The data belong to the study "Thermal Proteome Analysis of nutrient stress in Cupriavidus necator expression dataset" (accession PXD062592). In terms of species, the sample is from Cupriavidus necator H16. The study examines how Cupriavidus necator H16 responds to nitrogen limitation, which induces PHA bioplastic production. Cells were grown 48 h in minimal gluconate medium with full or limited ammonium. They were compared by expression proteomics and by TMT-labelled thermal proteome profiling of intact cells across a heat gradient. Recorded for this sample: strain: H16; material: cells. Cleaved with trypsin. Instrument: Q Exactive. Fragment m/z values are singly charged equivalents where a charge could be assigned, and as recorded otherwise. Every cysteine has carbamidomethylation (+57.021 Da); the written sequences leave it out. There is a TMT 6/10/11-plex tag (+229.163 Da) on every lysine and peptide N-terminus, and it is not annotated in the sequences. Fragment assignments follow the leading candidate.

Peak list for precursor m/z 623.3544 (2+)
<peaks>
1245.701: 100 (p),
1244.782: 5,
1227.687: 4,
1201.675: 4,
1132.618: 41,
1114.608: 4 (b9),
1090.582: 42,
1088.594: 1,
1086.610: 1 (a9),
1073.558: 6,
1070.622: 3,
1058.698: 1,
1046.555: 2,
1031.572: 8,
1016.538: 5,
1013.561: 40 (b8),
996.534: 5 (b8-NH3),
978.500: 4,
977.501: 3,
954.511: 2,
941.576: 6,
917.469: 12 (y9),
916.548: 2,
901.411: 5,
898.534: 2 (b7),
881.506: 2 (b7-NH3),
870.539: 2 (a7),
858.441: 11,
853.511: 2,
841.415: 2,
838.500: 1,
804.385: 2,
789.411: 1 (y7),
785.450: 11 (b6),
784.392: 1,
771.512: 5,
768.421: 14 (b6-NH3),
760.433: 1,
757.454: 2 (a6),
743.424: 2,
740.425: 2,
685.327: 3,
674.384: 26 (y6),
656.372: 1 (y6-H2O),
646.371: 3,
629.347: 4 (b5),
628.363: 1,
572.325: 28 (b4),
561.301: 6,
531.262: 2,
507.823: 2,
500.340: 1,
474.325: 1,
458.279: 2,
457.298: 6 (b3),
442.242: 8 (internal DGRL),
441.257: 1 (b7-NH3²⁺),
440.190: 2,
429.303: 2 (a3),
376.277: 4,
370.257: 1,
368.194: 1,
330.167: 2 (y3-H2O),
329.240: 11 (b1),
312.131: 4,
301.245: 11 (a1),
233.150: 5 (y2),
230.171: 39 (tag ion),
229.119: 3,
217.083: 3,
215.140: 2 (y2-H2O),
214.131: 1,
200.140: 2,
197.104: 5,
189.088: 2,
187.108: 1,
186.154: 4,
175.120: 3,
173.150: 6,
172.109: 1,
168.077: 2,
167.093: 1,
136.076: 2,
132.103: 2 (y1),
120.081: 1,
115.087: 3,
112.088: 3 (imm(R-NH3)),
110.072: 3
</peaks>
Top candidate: VGADGRLDTL [firm, 99%]
PTMs: only the fixed ones | Precursor error: +1.2 ppm | Matched intensity: 58% | Backbone bonds with an ion: 8 of 9 | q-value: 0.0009 | Protein match: Ysc84 actin-binding domain-containing protein (H16_A0495, Q0KEC6) | Location: 153-162 | Taxon: Cupriavidus necator | Neutral mass: 1244.694 Da | Termini: one end was not made by the enzyme